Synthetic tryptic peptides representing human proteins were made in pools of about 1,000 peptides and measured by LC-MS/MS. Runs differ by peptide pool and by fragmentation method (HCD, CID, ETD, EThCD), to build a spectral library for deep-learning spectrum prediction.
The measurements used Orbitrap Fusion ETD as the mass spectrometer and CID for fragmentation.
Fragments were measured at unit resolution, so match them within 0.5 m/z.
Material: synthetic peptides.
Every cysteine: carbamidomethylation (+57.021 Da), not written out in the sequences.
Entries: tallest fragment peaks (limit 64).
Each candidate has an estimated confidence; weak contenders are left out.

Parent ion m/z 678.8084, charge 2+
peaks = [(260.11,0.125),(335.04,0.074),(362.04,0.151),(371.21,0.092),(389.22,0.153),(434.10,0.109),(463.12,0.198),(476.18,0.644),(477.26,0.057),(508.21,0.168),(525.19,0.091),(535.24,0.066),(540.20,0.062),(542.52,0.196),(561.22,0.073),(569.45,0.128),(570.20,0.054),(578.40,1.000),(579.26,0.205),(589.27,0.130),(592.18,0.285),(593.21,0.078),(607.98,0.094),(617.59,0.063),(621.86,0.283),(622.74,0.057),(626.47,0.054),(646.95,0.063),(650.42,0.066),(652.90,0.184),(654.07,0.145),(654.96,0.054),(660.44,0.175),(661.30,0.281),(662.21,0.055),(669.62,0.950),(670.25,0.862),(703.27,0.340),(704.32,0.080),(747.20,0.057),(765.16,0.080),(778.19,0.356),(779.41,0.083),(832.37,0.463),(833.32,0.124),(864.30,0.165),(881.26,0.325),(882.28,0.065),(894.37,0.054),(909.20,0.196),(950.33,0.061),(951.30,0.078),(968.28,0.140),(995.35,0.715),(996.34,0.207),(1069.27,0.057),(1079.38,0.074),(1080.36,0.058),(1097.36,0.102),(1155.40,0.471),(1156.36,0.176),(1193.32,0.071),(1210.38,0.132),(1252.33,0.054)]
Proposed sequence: NSCYENISELK - confident, 99%
Share of listed intensity explained: 62%
Cleavages seen: 10 of 10
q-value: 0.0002
Neutral mass: 1355.602 Da
Annotated peaks: {"260.11": "y2+", "362.04": "b3+", "371.21": "y3-H2O+", "389.22": "y3+", "476.18": "y4+", "477.26": "y4+ 13C", "508.21": "b4-NH3+", "525.19": "b4+", "578.40": "y9++", "589.27": "y5+", "621.86": "y10++", "669.62": "prec-H2O++", "703.27": "y6+", "704.32": "y6+ 13C", "832.37": "y7+", "833.32": "y7+ 13C", "864.30": "b7-NH3+", "881.26": "b7+", "882.28": "b7+ 13C", "950.33": "b8-H2O+", "951.30": "b8-NH3+", "968.28": "b8+", "995.35": "y8+", "996.34": "y8+ 13C", "1069.27": "a9+", "1079.38": "b9-H2O+", "1097.36": "b9+", "1155.40": "y9+", "1156.36": "y9+ 13C", "1193.32": "b10-NH3+", "1210.38": "b10+"}